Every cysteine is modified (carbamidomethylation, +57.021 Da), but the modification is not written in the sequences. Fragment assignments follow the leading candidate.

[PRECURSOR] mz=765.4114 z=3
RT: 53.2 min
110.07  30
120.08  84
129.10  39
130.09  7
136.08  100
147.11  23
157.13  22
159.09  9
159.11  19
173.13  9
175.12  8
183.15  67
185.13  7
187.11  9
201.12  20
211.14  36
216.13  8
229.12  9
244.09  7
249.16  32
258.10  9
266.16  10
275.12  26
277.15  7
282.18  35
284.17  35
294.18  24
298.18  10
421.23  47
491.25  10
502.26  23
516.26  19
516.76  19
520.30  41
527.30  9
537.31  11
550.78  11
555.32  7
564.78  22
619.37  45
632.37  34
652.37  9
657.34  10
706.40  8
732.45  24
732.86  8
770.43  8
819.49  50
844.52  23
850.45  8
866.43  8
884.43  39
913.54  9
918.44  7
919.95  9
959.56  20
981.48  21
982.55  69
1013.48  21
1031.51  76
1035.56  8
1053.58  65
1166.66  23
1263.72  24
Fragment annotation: 147.11 [y(1) +K] | 284.17 [y(2) +H] | 421.23 [y(3) +H] | 520.30 [y(4) +V] | 619.37 [y(5) +V] | 732.45 [y(6) +I] | 819.49 [y(7) +S] | 982.55 [y(8) +Y] | 1053.58 [y(9) +A] | 527.30 [y(9)(2+)] | 1166.66 [y(10) +I] | 1263.72 [y(11) +P] | 632.37 [y(11)(2+)] | 770.43 [y(13)(2+) +EF] | 211.14 [b(2) +PL] | 298.18 [b(3) +S] | 555.32 [b(5) +KE] | 884.43 [b(8) +EAE] | 1031.51 [b(9) +F] | 516.26 [b(9)(2+)] | 564.78 [b(10)(2+) +P] | 129.10 [y(1)-H2O] | 130.09 [y(1)-NH3] | 266.16 [y(2)-H2O] | 537.31 [b(5)-H2O] | 866.43 [b(8)-H2O] | 1013.48 [b(9)-H2O] | 183.15 [a(2)] | 157.13 [int(IA-CO)] | 173.13 [int(LS-CO)] | 185.13 [int(IA)] | 201.12 [int(LS)] | 216.13 [int(SK)] | 275.12 [int(HH)] | 282.18 [int(PIA)] | 110.07 [imm(H)] | 120.08 [imm(F)] | 136.08 [imm(Y)] | 516.76 [b(9)(2+) isotope]
Candidate: PLSKEEAEFPIAYSIVVHHK
Reliability: very high
Next best: -
Mods: none
Precursor mass error: +0.7 ppm
Protein: Beta-1,3-galactosyl-O-glycosyl-glycoprotein beta-1,6-N-acetylglucosaminyltransferase (GCNT1, Q02742)
Stretches of unproven order: P1-L2, K4-E5, E6-A7

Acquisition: The sample was prepared from Homo sapiens. MS/MS fragmentation: HCD.